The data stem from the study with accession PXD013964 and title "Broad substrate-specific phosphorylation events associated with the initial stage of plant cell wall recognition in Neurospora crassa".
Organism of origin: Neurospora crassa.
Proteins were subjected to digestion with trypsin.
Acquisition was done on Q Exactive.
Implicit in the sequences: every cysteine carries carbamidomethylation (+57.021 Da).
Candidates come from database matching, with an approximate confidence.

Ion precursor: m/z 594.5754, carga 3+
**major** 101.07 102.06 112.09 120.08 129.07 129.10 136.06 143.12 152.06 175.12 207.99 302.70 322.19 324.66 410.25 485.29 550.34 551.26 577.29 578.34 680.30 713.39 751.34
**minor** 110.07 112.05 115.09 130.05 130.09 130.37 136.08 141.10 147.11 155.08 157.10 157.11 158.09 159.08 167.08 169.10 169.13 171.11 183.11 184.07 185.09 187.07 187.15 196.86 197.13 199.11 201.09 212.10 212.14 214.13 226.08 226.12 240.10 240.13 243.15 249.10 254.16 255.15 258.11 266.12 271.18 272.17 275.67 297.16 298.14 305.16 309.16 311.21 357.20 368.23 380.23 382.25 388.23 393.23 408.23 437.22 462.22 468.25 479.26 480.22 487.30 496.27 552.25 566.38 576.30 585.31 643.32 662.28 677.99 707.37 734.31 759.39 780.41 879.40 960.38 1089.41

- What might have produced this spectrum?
  AVS[Phospho]GIS[Phospho]VEQAENDFR
Assignment confidence: secure, 99%

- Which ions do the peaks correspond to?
  101.07 is immonium Q, 102.06 is immonium E, 112.09 is immonium R-NH3, 120.08 is immonium F, 143.12 is a2, 157.11 is y1-H2O, 158.09 is y1-NH3, 171.11 is b2, 175.12 is y1, 240.13 is b3-H3PO4, 297.16 is b4-H3PO4, 322.19 is y2, 410.25 is b5-H3PO4, 437.22 is y3, 551.26 is y4, 680.30 is y5, 734.31 is y6-NH3, 751.34 is y6, 879.40 is y7

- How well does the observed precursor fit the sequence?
  Theoretical m/z 594.5763; mass error -1.5 ppm.

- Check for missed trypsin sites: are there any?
  There are none.

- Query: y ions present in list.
  y1, y2, y3, y4, y5, y6 and y7.